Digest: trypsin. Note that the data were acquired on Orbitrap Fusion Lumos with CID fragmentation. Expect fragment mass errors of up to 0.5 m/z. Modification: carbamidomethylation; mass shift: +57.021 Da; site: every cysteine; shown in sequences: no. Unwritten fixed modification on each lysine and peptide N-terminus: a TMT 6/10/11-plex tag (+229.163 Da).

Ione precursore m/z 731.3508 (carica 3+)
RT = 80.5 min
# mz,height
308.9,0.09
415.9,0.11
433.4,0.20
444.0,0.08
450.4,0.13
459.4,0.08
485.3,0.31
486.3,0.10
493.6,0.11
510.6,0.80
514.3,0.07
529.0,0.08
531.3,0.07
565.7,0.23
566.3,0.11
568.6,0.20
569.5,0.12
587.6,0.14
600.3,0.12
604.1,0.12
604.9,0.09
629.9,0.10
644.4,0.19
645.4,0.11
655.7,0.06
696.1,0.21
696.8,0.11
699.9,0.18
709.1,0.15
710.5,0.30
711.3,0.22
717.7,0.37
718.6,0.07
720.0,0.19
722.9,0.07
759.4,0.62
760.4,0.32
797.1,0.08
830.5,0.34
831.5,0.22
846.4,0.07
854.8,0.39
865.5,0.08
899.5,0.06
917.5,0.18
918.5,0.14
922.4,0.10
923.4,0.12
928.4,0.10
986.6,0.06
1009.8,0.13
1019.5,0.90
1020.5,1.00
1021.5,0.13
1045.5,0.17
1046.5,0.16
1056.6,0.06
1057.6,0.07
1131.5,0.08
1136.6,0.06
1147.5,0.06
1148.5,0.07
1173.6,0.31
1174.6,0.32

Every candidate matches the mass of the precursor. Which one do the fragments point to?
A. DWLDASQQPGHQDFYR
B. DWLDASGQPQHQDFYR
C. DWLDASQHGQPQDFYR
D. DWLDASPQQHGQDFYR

It's A: DWLDASQQPGHQDFYR. Count of matched b and y ions: 20 for A, 15 for B, 15 for C and 14 for D.

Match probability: 99%
Ion assignments: y3 (485.3); y4 (600.3); y6 (865.5); y6²⁺ (433.4); y7 (922.4); y8 (1019.5); y8²⁺ (510.6); y9 (1147.5); y12²⁺ (717.7); b2 (531.3); b3 (644.4); b4 (759.4); b5 (830.5); b5²⁺ (415.9); b6 (917.5); b6²⁺ (459.4); b7 (1045.5); b8 (1173.6); b8²⁺ (587.6); b12²⁺ (797.1); b13²⁺ (854.8); b14²⁺ (928.4); b15²⁺ (1009.8); b6-H2O (899.5); y3 13C (486.3); b3 13C (645.4); b4 13C (760.4)